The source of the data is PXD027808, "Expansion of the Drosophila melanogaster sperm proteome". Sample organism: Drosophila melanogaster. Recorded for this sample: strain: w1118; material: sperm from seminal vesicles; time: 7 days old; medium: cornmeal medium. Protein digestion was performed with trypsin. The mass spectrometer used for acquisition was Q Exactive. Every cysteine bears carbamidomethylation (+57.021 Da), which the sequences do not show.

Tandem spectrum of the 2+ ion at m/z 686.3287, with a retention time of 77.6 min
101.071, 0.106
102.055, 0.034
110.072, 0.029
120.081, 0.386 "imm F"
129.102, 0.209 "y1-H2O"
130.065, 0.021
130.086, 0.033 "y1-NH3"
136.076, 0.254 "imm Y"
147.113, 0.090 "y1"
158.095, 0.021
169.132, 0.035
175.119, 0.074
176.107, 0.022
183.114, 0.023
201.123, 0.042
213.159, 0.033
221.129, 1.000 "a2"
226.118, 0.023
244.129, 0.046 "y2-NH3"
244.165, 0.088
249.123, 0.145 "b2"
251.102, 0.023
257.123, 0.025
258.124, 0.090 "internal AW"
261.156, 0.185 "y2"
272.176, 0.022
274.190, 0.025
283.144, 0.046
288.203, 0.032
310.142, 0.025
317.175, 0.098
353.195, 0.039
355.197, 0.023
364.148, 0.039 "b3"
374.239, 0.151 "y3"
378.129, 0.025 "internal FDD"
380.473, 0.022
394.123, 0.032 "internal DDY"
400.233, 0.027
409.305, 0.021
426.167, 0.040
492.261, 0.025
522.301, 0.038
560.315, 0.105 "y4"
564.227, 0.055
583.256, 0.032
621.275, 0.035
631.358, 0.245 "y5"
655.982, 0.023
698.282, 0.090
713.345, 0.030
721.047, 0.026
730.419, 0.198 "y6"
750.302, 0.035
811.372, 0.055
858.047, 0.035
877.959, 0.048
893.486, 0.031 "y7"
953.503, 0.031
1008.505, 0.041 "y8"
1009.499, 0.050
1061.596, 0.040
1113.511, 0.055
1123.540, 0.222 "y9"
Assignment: TFDDYVAWINK (confidence 90%)
Theoretical neutral mass: 1370.6507 Da | Precursor error: -5.7 ppm | Intensity explained: 67% | Protein match: Dynein heavy chain at 62B (Dhc62B, Q7KVA7) | Species: Drosophila melanogaster | Measured neutral mass: 1370.643 Da | Order not fixed by the main ion series: T1-F2